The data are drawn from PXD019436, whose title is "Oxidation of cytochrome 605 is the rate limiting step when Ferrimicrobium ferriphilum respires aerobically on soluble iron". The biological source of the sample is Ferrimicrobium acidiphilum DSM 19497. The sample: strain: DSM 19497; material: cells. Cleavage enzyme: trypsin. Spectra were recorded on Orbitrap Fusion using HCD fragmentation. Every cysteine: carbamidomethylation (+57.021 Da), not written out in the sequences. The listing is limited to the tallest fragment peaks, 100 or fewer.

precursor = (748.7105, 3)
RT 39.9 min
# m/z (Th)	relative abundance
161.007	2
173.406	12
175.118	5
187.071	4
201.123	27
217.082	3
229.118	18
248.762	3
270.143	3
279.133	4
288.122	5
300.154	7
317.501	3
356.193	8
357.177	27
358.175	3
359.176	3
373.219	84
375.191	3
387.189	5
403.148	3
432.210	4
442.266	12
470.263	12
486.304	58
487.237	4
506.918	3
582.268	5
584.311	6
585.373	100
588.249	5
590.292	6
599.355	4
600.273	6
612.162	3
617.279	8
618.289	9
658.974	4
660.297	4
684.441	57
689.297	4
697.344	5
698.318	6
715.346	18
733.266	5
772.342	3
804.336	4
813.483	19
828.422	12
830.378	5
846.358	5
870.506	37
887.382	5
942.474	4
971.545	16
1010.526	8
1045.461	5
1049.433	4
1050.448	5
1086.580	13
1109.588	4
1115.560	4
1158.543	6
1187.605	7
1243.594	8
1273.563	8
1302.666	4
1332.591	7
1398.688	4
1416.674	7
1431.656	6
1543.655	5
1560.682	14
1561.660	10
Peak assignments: 175.118: y1+ +R, 373.219: y3+ +PT, 486.304: y4+ +I, 585.373: y5+ +V, 684.441: y6+ +V, 813.483: y7+ +E, 870.506: y8+ +G, 971.545: y9+ +T, 1086.580: y10+ +D, 1187.605: y11+ +T, 1302.666: y12+ +D, 1416.674: y13+ +N, 229.118: b2+ +DI, 300.154: b3+ +A, 357.177: b4+ +G, 470.263: b5+ +I, 584.311: b6+ +N, 715.346: b7+ +M, 828.422: b8+ +L, 942.474: b9+ +N, 1158.543: b11+ +DT, 1273.563: b12+ +D, 1431.656: b14+ +TG, 1560.682: b15+ +E, 356.193: y3-NH3+, 1398.688: y13-H2O+, 697.344: b7-H2O+, 698.318: b7-NH3+, 1543.655: b15-NH3+, 201.123: a2+, 442.266: a5+, 187.071: internal GE, 217.082: internal DT, 288.122: internal TGE, 359.176: internal INM, 387.189: internal TGEV, 403.148: internal DTGE
Proposed sequence: DIAGINMLNDTDTGEVVIPTR
Confidence: secure
Formula: C94H158N26O35S; Mass error: -0.3 ppm; Explained intensity: 78%; Backbone bonds with an ion: 18 of 20; Protein: DNA polymerase III subunit beta (dnaN, A0A0D8FT37); Protein's organism: Ferrimicrobium acidiphilum; Measured neutral mass: 2243.110 Da; Order not fixed by the main ion series: D1-I2, P19-T20